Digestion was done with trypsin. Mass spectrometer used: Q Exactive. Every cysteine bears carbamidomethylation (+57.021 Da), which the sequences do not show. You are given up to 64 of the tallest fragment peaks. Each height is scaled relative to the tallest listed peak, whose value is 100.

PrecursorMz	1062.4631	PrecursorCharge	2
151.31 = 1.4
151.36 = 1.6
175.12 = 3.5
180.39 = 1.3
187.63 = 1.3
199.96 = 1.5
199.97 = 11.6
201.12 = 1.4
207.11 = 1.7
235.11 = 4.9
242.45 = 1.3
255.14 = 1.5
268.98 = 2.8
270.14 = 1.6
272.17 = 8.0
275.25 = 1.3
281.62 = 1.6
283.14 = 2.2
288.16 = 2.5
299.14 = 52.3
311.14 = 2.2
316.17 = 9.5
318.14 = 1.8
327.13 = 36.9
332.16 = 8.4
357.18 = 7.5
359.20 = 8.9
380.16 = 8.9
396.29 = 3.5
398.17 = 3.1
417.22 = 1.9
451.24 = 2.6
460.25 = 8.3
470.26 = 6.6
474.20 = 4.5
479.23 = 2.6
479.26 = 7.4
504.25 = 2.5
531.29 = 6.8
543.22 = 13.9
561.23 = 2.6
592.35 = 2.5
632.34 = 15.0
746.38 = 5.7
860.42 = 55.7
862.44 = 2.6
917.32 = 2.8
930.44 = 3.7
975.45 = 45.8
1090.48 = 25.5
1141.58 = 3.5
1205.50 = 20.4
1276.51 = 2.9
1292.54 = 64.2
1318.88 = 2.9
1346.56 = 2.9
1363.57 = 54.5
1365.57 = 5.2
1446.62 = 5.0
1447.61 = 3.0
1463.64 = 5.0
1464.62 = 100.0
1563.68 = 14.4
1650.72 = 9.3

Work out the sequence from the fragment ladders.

Precursor at m/z 1062.4631 and 2+, hence neutral mass 2122.912 Da.

For the y series, read from the C-terminus and start from water plus a proton (19.018):
y1 175.12: +156.10 = R
y2 272.17: +97.05 = P
y3 359.20: +87.03 = S
y4 460.25: +101.05 = T
y5 531.29: +71.04 = A
y6 632.34: +101.05 = T
y7 746.38: +114.04 = N
y8 860.42: +114.04 = N
y9 975.45: +115.03 = a mass that would fit D
y10 1090.48: +115.03 = D
y11 1205.50: +115.02 = D
y12 1292.54: +87.04 = S
y13 1363.57: +71.03 = A
y14 1464.62: +101.05 = T
y15 1563.68: +99.06 = V
y16 1650.72: +87.04 = S
From the end of the y ladder to the whole peptide (MH+): 473.20 = an unread stretch

We read the b series from the N-terminus, starting from a proton (1.007):
b2 327.13: +326.12 = a mass that would fit Y + Y
b3 474.20: +147.07 = F
b4 561.23: +87.03 = S

Together the steps give [gap 326.12]FSVTASDD[gap 115.03]NNTATSPR, with each open stretch written as its mass.

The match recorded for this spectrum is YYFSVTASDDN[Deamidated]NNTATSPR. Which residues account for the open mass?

YY weighs 326.127, for the gap of 326.12.
N[Deamidated] weighs 115.027, for the gap of 115.03.
Total: 2122.908 Da calculated, 2122.912 Da from the precursor.

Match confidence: 0.98
Fragment annotation: 175.12 y(1) | 201.12 internal-VT | 207.11 internal-FS-CO | 235.11 internal-FS | 255.14 y(2)-NH3 | 270.14 internal-SVT-H2O | 272.17 y(2) | 283.14 internal-YF-CO | 288.16 internal-SVT | 299.14 a(2) | 311.14 internal-YF | 327.13 b(2) | 357.18 internal-ATSP | 359.20 y(3) | 380.16 internal-YFS-H2O | 398.17 internal-YFS | 460.25 y(4) | 474.20 b(3) | 479.23 y(9)-H2O^2+ | 531.29 y(5) | 543.22 b(4)-H2O | 561.23 b(4) | 632.34 y(6) | 746.38 y(7) | 860.42 y(8) | 975.45 y(9) | 1090.48 y(10) | 1205.50 y(11) | 1292.54 y(12) | 1346.56 y(13)-NH3 | 1363.57 y(13) | 1446.62 y(14)-H2O | 1447.61 y(14)-NH3 | 1464.62 y(14) | 1563.68 y(15) | 1650.72 y(16)